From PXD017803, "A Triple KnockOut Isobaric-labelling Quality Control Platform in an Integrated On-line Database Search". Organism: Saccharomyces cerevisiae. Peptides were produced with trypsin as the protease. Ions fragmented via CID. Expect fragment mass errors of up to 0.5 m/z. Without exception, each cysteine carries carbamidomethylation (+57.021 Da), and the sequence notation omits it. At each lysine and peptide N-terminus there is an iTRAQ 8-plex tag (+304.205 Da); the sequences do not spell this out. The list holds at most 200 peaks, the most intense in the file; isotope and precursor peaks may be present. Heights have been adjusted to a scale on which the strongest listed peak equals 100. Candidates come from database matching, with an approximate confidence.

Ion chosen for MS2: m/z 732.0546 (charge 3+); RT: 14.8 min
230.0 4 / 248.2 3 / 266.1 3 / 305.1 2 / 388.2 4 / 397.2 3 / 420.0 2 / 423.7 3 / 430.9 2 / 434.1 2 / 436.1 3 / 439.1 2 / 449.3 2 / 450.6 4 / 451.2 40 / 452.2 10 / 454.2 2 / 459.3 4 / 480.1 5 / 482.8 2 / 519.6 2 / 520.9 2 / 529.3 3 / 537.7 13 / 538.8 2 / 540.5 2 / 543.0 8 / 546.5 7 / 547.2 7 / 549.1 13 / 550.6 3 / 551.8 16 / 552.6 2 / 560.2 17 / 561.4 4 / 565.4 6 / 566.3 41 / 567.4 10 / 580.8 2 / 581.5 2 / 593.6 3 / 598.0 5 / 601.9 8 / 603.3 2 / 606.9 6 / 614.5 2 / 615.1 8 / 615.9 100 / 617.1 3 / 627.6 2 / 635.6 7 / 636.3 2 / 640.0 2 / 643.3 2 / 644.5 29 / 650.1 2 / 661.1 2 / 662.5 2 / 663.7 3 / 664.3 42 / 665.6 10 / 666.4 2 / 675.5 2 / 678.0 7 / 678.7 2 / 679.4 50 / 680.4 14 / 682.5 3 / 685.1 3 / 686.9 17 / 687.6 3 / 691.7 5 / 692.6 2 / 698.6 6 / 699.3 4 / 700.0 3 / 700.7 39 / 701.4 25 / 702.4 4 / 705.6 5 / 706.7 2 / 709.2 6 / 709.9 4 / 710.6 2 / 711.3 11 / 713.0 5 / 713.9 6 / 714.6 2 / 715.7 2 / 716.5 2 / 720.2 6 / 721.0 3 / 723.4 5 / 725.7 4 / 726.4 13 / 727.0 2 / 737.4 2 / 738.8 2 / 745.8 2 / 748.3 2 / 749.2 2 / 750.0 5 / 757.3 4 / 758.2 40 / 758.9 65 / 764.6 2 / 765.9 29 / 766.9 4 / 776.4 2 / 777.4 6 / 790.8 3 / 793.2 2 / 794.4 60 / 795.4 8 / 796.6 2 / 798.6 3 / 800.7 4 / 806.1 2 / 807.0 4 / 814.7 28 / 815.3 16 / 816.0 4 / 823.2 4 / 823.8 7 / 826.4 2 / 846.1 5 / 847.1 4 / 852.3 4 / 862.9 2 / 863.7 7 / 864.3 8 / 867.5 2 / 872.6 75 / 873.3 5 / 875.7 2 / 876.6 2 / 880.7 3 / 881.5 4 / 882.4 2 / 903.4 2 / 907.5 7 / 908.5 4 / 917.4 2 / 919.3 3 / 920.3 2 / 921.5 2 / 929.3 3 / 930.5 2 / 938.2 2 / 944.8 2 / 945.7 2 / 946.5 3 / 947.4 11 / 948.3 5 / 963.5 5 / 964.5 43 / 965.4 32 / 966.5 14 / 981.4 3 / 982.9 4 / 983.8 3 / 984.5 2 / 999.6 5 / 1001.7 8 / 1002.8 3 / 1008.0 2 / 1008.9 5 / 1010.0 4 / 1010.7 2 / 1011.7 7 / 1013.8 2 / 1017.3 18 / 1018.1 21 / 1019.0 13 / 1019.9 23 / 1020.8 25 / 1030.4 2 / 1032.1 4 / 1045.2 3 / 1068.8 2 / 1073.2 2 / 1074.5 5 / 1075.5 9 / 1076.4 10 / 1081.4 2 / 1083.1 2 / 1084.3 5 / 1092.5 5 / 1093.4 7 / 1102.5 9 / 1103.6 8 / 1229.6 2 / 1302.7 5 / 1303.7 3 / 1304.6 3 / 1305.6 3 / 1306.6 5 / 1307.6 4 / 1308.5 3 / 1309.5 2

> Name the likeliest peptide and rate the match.
EDDLSTHQGLDLDK
ID confidence: firm, 99%
Other contenders: none

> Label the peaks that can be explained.
451.2 = y1, 452.2 = y1 iso1, 537.7 = y7-H2O(2+), 551.8 = b7(2+), 566.3 = y2, 567.4 = y2 iso1, 615.9 = b8(2+), 644.5 = b9(2+), 664.3 = b3, 665.6 = y9(2+), 679.4 = y3, 680.4 = y3 iso1, 700.7 = b10(2+), 726.4 = prec-H2O(3+), 758.2 = b11(2+), 765.9 = y11(2+), 794.4 = y4, 795.4 = y4 iso1, 815.3 = b12(2+), 864.3 = b5, 872.6 = b13(2+), 907.5 = y5, 908.5 = y5 iso1, 946.5 = y6-H2O, 947.4 = b6-H2O or y6-NH3, 964.5 = y6, 1075.5 = y7-NH3, 1092.5 = y7, 1102.5 = b7

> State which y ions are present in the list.
y1, y2, y3, y4, y5, y6, y7, y9 and y11.

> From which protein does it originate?
Rab GDP-dissociation inhibitor (GDI1, P39958), residues 160 to 173.

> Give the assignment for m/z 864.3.
Assignment for m/z 864.3: b5, i.e. the first 5 residues (EDDLS), charge 1+.